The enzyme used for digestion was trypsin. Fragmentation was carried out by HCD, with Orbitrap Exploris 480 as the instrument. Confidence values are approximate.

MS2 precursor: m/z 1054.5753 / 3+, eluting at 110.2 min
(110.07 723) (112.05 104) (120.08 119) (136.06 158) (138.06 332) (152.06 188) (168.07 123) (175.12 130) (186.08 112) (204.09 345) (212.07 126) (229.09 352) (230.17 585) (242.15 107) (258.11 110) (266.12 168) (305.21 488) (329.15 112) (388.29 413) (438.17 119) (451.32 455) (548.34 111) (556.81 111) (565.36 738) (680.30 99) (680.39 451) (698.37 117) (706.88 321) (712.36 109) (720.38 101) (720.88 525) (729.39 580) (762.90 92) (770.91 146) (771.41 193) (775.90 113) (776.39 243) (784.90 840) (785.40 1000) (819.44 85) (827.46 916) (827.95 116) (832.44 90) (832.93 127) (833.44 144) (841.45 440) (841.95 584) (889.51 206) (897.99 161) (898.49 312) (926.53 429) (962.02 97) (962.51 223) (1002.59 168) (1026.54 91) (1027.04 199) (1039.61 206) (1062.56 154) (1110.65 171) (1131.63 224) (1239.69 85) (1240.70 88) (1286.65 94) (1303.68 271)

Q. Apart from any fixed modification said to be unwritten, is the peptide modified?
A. Yes. Reportable: a TMTpro tag on K5 and a TMTpro tag on K22.

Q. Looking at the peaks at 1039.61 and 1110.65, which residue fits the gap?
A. The gap comes to 71.04. The residue that fits is alanine (A), residue mass 71.04.

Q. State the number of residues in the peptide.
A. It has 22 residues.

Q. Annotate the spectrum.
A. 110.07 immonium H | 120.08 immonium F | 212.07 b2-NH3 | 229.09 b2 | 242.15 int(QL) | 258.11 int(QE) | 266.12 int(HQ) | 305.21 intact tag | 329.15 int(QEA) | 438.17 int(GDHQ) | 451.32 y1 | 548.34 y2-NH3 | 565.36 y2 | 680.39 y3 | 712.36 b10-NH3^2+ | 720.88 b10^2+ | 775.90 b11-H2O^2+ | 776.39 b11-NH3^2+ | 784.90 b11^2+ | 785.40 b11^2+ isotope | 827.46 y4 | 832.44 b12-H2O^2+ | 832.93 b12-NH3^2+ | 833.44 b12-NH3^2+ isotope | 841.45 b12^2+ | 841.95 b12^2+ isotope | 889.51 b5 | 897.99 b13^2+ | 898.49 b13^2+ isotope | 926.53 y5 | 962.02 b14^2+ | 1002.59 b6 | 1026.54 b15^2+ | 1027.04 b15^2+ isotope | 1039.61 y6 | 1110.65 y7 | 1131.63 b7 | 1239.69 y8 | 1286.65 b9-NH3 | 1303.68 b9

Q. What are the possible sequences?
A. {"NNIDK[TMTpro]LEGDHQLIQEALVFDNK[TMTpro]": "99%"}

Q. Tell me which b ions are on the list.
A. b2, b5, b6, b7, b9, b10, b11, b12, b13, b14 and b15.

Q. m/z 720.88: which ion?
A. Assignment for m/z 720.88: b10^2+, i.e. the first 10 residues (NNIDKLEGDH), charge 2+.

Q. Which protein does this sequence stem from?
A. Alpha-actinin-2 (ACTN2, P35609), residues 690 to 711.

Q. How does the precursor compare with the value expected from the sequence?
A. A theoretical m/z of 1054.5744 puts the error at +0.9 ppm.